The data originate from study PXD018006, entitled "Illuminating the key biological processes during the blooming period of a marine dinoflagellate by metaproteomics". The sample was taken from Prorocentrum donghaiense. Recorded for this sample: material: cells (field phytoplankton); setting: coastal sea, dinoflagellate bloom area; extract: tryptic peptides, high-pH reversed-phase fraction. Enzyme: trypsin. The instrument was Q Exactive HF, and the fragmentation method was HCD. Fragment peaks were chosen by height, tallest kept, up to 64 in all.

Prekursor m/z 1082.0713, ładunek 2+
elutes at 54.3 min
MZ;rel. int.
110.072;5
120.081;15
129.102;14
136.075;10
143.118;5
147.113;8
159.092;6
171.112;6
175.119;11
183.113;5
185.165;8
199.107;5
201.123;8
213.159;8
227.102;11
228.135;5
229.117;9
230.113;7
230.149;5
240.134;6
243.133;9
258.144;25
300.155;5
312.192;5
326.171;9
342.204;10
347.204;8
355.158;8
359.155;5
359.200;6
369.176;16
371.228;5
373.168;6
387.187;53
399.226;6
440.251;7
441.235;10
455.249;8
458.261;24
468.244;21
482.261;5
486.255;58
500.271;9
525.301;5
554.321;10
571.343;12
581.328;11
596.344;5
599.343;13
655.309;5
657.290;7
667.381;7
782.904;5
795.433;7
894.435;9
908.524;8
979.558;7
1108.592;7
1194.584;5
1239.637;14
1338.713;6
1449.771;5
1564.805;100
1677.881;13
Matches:
1. SGIEVLPEVM[Oxidation]E[Methyl]ALQAAGYKK (very weak)
2. SGIEVLPEVM[Oxidation]EALQAAGYK[Methyl]K (very weak)
Precursor neutral mass: 2162.128 Da
Annotated peaks (top candidate):
129.102 y1-H2O
136.075 Y immonium
143.118 int GI-CO
147.113 y1
171.112 int GI
185.165 int VL-CO
199.107 int PE-CO
201.123 int EV-CO
213.159 int VL
227.102 int PE
229.117 int EV
230.149 a3
240.134 b3-H2O
243.133 int IE
258.144 b3
300.155 int GIE
326.171 int PEV
342.204 int IEV
369.176 b4-H2O
387.187 b4
399.226 int GIEV
458.261 a5
468.244 b5-H2O
486.255 b5
571.343 a6
581.328 b6-H2O
599.343 b6
782.904 y14++
1239.637 y11
1338.713 y12
1564.805 y14
1677.881 y15